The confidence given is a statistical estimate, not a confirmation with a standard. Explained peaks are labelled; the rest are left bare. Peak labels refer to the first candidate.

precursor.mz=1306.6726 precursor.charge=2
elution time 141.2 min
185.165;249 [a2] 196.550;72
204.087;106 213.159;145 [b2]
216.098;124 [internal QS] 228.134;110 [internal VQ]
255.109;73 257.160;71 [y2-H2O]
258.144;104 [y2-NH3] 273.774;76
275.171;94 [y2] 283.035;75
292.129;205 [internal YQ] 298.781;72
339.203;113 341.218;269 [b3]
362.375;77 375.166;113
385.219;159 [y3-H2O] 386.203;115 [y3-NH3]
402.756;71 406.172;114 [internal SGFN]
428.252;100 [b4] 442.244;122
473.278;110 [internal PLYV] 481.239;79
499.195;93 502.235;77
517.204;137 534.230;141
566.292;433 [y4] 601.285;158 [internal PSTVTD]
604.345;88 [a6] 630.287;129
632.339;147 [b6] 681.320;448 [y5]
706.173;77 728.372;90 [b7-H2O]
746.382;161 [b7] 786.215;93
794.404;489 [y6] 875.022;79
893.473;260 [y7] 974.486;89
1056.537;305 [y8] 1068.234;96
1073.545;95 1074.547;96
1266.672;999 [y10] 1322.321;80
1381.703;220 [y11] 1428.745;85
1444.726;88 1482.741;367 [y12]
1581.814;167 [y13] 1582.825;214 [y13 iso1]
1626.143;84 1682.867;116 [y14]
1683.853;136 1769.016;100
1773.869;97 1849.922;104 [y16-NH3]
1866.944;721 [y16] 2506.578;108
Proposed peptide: LVQSGFNPSTVTDPLYVLDYQQK
Posterior probability: 90%
Other candidates: none found
Mods: none | Chemical formula: C119H182N28O38 | Calculated mass: 2611.3170 Da | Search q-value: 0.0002 | Source protein: long-chain-fatty-acid--CoA ligase (SLC27A6, A0A671W167) | Location: 597-619

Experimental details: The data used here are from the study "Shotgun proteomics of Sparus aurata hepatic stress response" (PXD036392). The sample material stems from Sparus aurata. Digested with trypsin. These spectra were measured on Q Exactive.